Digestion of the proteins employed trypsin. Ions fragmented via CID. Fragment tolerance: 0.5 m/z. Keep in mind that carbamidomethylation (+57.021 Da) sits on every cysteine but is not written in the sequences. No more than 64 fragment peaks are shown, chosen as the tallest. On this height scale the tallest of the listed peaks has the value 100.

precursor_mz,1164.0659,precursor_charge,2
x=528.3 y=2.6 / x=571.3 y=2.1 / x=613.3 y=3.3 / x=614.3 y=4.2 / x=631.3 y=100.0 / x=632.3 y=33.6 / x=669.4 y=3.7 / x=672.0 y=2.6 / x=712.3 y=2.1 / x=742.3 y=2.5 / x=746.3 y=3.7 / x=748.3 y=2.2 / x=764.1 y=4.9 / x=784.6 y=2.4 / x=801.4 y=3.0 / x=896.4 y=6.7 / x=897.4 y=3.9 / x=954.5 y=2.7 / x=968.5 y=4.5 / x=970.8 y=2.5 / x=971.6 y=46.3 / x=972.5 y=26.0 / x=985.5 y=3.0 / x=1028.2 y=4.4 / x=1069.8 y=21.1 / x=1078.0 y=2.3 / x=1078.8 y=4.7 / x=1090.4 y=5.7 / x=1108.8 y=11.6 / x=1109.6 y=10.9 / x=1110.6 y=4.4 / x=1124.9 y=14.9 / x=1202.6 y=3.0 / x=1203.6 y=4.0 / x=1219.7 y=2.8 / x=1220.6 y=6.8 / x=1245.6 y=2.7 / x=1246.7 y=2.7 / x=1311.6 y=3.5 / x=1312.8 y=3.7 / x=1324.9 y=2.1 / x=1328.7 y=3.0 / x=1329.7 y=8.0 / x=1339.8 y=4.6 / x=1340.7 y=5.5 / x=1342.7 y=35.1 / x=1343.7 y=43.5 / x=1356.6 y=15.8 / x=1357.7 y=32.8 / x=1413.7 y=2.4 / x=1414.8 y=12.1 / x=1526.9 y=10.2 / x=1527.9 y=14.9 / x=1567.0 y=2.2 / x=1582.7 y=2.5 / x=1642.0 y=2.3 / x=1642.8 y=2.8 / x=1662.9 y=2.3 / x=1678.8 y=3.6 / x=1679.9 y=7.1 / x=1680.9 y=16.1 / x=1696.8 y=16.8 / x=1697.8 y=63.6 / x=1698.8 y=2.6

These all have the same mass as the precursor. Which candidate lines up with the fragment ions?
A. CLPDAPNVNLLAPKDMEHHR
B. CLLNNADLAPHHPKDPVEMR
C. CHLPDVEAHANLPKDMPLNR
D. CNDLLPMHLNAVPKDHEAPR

B = CLLNNADLAPHHPKDPVEMR.

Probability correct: 99%
Assigned peaks:
ion	m/z
y(5)-18	613.3
y(5)	631.3
y(5) M+1	632.3
b(6)-17	669.4
y(11)(2+)	672.0
y(6)	746.3
b(7)	801.4
b(8)-18	896.4
y(8)-17	954.5
b(9)-17	968.5
y(8)	971.6
y(8) M+1	972.5
b(9)	985.5
y(9)	1108.8
b(11)-17	1202.6
b(11)	1219.7
y(10)	1245.6
a(12)	1328.7
y(11)	1342.7
b(12)	1356.6
y(12)	1413.7
y(13)	1526.9
y(14)	1642.0
y(14) M+1	1642.8
b(15)-18	1678.8
b(15)-17	1679.9
b(15)	1696.8